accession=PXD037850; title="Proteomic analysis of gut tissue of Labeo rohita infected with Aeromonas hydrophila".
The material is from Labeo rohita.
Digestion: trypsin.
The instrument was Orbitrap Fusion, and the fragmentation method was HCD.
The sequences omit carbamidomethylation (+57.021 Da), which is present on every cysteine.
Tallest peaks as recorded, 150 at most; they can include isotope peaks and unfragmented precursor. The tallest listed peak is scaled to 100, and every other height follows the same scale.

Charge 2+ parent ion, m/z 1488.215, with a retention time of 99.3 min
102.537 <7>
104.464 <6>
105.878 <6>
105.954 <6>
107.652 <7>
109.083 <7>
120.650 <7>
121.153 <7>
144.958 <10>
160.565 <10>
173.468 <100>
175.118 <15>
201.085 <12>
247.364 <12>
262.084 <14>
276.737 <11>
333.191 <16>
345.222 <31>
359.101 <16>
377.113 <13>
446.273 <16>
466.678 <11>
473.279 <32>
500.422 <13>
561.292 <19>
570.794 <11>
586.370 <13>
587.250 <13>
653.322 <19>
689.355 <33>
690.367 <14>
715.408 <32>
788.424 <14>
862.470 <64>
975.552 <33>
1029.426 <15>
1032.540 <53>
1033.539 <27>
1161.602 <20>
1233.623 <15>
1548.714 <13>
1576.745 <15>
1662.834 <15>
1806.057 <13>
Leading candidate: NM(+15.99)DPLNDNVTALLNNSSNPFVQDLWK
Conf.: good, 90%
Modified residues: oxidation on M2 | Elemental formula: C129H199N35O44S | Calculated monoisotopic mass: 2974.4131 Da | Share of listed intensity explained: 35% | Bonds covered: 12 of 25 | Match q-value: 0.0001 | Organism: Labeo rohita | Precursor neutral mass: 2974.415 Da | Residues the ladder does not order: N1-M2, P4-L5, N6-V9, T10-L13, N14-S16, S17-N18, P19-F20, W25-K26
Marked peaks:
262.084: b2
333.191: y2
359.101: b3-H2O
377.113: b3
446.273: y3
561.292: y4
587.250: b5
653.322: internal-PLNDNV
689.355: y5
788.424: y6
1029.426: b9
1032.540: y8
1033.539: y8 isotope
1233.623: y10
1548.714: y13